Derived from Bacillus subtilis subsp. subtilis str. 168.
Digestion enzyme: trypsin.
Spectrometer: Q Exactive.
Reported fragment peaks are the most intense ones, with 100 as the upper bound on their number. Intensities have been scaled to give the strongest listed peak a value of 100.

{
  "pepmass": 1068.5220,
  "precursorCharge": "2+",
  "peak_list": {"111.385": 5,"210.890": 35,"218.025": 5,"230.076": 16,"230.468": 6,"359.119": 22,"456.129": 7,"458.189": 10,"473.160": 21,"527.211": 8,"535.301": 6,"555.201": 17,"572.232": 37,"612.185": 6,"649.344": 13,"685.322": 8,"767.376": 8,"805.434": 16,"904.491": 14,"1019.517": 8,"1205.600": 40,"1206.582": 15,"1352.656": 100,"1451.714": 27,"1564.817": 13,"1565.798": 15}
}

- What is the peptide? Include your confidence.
  NDENVLVFGEDVGVNGGVFR (99%)

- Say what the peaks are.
  y5	535.301
y6	649.344
y8	805.434
y9	904.491
y10	1019.517
y12	1205.600
y13	1352.656
y14	1451.714
y15	1564.817
b2	230.076
b3	359.119
b4	473.160
b5	572.232
b6	685.322
b4-NH3	456.129
b5-NH3	555.201
internal DENV	458.189

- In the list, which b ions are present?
  b2, b3, b4, b5 and b6.

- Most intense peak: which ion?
  You are looking at y13 at m/z 1352.656, which corresponds to the last 13 residues (FGEDVGVNGGVFR), charge 1+.